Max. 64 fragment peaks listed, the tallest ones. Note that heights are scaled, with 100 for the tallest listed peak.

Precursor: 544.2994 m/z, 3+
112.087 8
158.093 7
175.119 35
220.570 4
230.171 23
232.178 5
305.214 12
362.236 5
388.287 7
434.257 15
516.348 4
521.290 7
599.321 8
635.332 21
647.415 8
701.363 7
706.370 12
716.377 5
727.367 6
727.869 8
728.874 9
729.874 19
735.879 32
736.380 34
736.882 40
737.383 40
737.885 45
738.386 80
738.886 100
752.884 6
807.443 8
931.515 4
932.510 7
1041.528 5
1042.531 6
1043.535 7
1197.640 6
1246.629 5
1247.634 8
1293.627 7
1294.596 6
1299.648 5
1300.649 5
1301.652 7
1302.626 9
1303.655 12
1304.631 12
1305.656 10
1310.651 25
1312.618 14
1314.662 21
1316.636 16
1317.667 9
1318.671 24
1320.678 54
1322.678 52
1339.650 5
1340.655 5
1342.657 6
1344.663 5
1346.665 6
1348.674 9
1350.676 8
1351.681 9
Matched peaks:
112.087 Imm-R-NH3
158.093 y1-NH3
175.119 y1
305.214 cleaved tag
434.257 b1
521.290 b2
599.321 y8(2+)
635.332 b3
647.415 y3-NH3
706.370 b4
807.443 y4-NH3
1197.640 y8
Call: (+304.21)-ESNATC(+57.02)GK(+304.21)R
Certainty: 65%
Neutral mass: 1629.876 Da

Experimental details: Source species: Arabidopsis thaliana. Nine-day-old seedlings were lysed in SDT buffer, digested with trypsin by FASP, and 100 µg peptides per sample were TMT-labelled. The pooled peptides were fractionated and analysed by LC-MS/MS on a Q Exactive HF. Sample details: material: seedlings; medium: MS solid medium. Proteins were subjected to digestion with trypsin. Instrument used: Q Exactive HF. Fragmentation used: HCD.